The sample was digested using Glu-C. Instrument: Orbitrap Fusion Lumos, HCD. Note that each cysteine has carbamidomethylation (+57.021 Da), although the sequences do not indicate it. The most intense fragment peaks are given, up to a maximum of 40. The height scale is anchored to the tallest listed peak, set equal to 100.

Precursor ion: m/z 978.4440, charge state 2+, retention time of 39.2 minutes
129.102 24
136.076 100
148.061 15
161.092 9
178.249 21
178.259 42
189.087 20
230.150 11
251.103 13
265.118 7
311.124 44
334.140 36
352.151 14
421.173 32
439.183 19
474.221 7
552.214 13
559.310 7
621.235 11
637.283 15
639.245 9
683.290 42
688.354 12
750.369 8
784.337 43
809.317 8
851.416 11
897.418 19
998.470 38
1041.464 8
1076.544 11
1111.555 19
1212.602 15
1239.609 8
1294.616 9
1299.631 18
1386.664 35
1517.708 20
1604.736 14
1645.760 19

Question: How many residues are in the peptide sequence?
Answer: 17 residues long.

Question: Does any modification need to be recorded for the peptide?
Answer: No.

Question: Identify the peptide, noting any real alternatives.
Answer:
1. STYSMSSTLTLTKDEYE (99%)

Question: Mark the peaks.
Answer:
- 136.076: Y immonium
- 148.061: y1
- 161.092: a2
- 189.087: b2
- 230.150: int(TK)
- 251.103: int(YS)
- 265.118: int(TY)
- 311.124: y2
- 334.140: b3-H2O
- 352.151: b3
- 421.173: b4-H2O
- 439.183: b4
- 474.221: int(TKDE)
- 552.214: b5-H2O
- 639.245: b6-H2O
- 683.290: y5
- 784.337: y6
- 897.418: y7
- 998.470: y8
- 1041.464: b10-H2O
- 1111.555: y9
- 1212.602: y10
- 1299.631: y11
- 1386.664: y12
- 1517.708: y13
- 1604.736: y14
- 1645.760: b15

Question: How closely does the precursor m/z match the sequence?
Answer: Error +0.9 ppm vs. calculated m/z 978.4432.

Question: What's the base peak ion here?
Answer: Ion: Y immonium. m/z: 136.076. Corresponds to the immonium ion of tyrosine.

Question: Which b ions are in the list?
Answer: b2, b3, b4 and b15.